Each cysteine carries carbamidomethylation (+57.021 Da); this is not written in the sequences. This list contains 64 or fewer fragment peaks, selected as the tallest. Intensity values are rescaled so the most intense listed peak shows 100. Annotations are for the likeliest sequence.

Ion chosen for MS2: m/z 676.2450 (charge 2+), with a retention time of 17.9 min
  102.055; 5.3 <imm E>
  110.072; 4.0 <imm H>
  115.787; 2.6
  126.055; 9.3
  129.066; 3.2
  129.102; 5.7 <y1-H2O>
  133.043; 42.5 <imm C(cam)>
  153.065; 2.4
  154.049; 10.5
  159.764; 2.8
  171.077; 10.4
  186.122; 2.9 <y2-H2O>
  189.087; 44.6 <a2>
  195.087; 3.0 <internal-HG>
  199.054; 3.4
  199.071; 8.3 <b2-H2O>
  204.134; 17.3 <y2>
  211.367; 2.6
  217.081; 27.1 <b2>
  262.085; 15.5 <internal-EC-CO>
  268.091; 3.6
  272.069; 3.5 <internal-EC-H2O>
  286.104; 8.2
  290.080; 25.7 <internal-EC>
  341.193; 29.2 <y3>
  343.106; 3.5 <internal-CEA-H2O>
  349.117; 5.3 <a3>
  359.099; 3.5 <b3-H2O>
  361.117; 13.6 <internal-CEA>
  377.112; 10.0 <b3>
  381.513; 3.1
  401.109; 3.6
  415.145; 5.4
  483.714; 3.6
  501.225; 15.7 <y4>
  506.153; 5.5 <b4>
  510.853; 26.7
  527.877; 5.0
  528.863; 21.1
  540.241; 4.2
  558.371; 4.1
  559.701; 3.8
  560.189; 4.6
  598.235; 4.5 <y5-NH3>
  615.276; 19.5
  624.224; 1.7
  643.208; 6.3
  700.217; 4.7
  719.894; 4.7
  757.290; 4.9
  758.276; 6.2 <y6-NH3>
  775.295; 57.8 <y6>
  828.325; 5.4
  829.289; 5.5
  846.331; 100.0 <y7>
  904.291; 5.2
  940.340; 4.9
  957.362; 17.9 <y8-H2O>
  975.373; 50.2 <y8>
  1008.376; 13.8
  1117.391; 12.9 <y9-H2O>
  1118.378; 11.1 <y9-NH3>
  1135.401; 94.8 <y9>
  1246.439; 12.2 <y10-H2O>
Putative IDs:
* SECEACNCHGK	99%
Modifications: only the fixed ones | Elemental formula: C49H78N18O21S3 | Mass error: +0.3 ppm | Share of listed intensity explained: 75% | Cleavages seen: 7 of 10 | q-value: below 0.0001 | From protein: Laminin subunit alpha-2 (Lama2, Q60675) | Location: 335-345 | Organism: Mus musculus | Observed mass: 1350.475 Da | Order taken from the database: S1-E2, C6-N7, G10-K11

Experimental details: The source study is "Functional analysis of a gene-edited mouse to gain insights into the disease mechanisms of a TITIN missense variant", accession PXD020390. Organism of origin: Mus musculus. Experimental condition: material: heart. The protease used was trypsin. The spectra were recorded on Q Exactive.